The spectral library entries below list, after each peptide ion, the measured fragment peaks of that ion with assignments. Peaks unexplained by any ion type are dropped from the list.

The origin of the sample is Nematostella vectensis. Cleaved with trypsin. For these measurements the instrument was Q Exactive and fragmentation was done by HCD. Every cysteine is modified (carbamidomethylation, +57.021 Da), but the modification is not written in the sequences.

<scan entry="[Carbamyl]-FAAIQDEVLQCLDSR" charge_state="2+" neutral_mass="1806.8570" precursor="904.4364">
<mz_values>1362.634 1234.573 990.508 891.437 778.347 650.294 446.239 333.156 262.151 262.118 191.082</mz_values>
<intensity_values>305 195 139 430 296 366 148 1000 465 740 111</intensity_values>
<ion>"y11" "y10" "y8" "y7" "y6" "y5" "b4" "b3" "y2" "b2" "b1"</ion>
</scan>
Conf.: very likely, 90%

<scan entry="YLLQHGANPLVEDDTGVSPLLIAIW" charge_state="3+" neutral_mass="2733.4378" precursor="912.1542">
<mz_values>1822.892 1565.743 1335.709 1206.669 1108.578 1107.592 1060.544 946.466 897.454 862.415 853.409 833.905 783.407 603.832 554.298 508.349 497.760 449.232 437.313 411.260 394.182 324.229 318.181 298.175 277.155 211.144 205.097</mz_values>
<intensity_values>219 94 184 585 367 424 232 332 1000 183 180 219 241 169 415 207 468 149 89 253 161 290 486 214 90 377 886</intensity_values>
<ion>"b17" "b14" "b12" "b11" "b21-NH3^2" "b10" "b20^2" "b18-H2O^2" "b8" "b16^2" "b16-H2O^2" "b15^2" "b7" "b11^2" "b10^2" "int. PLLIA" "b9^2" "b8^2" "int. PLLI" "int. SPLL" "int. QHGA" "int. PLL" "y2" "int. SPL" "b2" "int. PL" "y1"</ion>
</scan>
Conf.: near certain, 99%

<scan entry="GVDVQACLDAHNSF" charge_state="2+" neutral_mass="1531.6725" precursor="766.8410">
<mz_values>1145.476 1034.436 963.391 690.281 575.253 504.222 371.193 343.197 343.160 272.124 252.109 228.134 215.103 209.104 200.140 187.108 157.097 129.102 120.081 110.072</mz_values>
<intensity_values>158 315 143 148 145 277 159 207 110 1000 94 458 151 111 110 388 354 681 213 212</intensity_values>
<ion>"y10-NH3" "y9" "y8" "y6" "y5" "y4" "b4" "a4" "int. DVQ" "b3" "int. HN" "int. VQ" "int. VD" "int. AH" "int. VQ-CO" "int. VD-CO" "b2" "a2" "imm. F" "imm. H"</ion>
</scan>
Conf.: near certain, 99%

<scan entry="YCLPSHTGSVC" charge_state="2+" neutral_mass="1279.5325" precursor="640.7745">
<mz_values>957.446 844.359 826.347 660.274 567.252 437.185 423.197 324.101 296.106 278.117 179.048 136.076 133.043 110.071</mz_values>
<intensity_values>374 694 109 127 113 99 72 959 202 129 973 1000 314 236</intensity_values>
<ion>"y9" "y8" "y8-H2O" "y6" "int. PSHTGS" "b3" "int. PSHT" "b2" "a2" "y2" "y1" "imm. Y" "imm. C(cam)" "imm. H"</ion>
</scan>
Conf.: near certain, 99%